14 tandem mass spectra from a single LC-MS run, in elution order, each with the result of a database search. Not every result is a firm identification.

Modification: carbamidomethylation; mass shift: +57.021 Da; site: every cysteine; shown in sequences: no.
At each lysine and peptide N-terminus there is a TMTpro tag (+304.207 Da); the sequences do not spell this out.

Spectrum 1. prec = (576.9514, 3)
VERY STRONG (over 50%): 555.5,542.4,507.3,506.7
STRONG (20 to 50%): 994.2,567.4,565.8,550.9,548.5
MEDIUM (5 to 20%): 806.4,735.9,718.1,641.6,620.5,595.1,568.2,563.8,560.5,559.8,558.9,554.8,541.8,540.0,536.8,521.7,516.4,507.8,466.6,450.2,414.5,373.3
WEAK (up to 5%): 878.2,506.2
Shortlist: unknown

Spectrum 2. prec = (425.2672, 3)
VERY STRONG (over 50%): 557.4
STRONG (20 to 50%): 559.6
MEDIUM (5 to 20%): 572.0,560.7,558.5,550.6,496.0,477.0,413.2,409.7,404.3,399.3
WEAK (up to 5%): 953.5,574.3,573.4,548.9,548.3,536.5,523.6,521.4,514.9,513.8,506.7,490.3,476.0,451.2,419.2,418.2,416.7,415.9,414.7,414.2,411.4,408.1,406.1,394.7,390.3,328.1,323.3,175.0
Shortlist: unassigned

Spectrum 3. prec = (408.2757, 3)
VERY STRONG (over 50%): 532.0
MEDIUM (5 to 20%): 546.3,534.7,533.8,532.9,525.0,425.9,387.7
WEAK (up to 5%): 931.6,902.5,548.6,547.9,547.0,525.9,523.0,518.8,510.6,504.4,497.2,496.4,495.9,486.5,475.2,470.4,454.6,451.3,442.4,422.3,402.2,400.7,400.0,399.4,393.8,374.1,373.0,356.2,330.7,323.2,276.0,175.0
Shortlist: no peptide assigned

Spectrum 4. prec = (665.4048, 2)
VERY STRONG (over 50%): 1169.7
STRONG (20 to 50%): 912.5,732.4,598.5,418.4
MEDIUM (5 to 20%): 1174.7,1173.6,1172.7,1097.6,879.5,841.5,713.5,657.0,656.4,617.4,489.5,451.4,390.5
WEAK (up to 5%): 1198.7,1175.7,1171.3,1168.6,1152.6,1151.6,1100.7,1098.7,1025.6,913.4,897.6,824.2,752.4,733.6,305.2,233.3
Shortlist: not identified

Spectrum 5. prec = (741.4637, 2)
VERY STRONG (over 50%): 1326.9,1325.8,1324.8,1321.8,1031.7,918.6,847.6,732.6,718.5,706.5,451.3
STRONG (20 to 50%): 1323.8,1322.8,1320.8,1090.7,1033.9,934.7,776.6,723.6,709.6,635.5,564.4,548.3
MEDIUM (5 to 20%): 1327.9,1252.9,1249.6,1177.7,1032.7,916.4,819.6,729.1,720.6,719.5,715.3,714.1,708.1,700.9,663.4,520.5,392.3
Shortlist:
1. DQLASVLK - 0.55
2. DSQLAVLK - 0.10
3. other - 0.35
Interpreted peaks (best match): 392.3 is a1, 451.3 is y1, 548.3 is b2, 564.4 is y2, 663.4 is y3, 732.6 is precursor-H2O²⁺, 819.6 is b5, 918.6 is b6, 934.7 is y6, 1031.7 is b7, 1032.7 is b7 isotope

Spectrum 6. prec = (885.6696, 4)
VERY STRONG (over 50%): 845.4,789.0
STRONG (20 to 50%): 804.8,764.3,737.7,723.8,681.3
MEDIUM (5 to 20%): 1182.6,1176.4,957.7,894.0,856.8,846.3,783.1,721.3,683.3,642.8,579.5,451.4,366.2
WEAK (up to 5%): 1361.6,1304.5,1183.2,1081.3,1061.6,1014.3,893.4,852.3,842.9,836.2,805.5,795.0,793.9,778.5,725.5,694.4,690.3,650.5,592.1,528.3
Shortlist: unassigned

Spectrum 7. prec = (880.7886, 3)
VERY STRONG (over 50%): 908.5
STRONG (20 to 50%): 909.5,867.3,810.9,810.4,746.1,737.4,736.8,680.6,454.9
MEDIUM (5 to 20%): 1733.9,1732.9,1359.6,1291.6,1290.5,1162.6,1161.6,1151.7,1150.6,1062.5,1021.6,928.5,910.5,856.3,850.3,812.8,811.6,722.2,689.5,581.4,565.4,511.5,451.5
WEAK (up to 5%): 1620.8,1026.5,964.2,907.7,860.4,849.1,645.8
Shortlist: not identified

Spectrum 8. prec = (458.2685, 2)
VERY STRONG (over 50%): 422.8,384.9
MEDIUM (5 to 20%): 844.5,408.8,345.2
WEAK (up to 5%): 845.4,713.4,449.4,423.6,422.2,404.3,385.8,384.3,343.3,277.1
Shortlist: none found

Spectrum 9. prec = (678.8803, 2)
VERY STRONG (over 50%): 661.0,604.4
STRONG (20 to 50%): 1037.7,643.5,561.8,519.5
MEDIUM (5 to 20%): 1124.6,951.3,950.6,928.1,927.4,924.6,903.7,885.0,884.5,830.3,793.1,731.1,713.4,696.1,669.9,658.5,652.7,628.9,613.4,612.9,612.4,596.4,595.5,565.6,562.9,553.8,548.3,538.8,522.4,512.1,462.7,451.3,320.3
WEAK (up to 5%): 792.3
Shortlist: not identified

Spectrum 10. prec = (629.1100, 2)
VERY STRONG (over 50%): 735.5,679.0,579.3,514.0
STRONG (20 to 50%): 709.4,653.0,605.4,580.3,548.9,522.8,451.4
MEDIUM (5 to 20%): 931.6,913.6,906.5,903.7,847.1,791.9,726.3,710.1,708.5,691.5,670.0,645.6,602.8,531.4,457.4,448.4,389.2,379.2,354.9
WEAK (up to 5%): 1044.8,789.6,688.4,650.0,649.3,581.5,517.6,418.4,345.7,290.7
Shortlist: no confident match

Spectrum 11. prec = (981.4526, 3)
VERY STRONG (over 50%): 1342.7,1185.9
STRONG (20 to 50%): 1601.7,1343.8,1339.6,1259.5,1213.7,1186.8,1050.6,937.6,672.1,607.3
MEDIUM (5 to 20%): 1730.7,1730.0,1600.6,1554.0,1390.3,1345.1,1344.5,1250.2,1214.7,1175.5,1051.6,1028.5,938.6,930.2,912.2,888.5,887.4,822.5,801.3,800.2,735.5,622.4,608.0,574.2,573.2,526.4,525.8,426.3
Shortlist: unknown

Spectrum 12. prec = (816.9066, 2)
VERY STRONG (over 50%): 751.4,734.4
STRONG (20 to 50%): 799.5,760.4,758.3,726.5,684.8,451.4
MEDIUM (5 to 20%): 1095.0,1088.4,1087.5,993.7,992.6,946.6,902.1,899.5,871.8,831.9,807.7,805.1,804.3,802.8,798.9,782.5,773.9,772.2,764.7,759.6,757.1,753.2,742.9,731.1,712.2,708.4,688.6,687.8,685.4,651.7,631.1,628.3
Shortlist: unassigned

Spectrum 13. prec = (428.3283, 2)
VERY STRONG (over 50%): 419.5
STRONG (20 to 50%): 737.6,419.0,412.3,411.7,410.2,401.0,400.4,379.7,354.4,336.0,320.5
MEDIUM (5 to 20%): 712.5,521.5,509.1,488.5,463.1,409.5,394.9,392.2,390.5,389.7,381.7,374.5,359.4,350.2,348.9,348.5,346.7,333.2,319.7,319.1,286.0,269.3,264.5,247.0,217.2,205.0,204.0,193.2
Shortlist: unidentified

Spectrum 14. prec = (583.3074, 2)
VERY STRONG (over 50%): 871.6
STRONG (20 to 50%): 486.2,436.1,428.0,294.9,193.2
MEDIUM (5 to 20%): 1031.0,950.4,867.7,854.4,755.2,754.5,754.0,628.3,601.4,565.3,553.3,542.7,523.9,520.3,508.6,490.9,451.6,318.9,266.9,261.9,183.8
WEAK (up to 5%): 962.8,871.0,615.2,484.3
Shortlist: no peptide assigned

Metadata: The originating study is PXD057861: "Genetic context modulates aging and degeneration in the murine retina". Source organism: Mus musculus. Recorded for this sample: material: retina; mixed conditions: nine mouse strains at 4, 12 and 18 months, both sexes, plus pooled carrier channel. Peptides were produced with trypsin as the protease. Note that the data were acquired on Orbitrap Eclipse with CID fragmentation. Expect fragment mass errors of up to 0.5 m/z.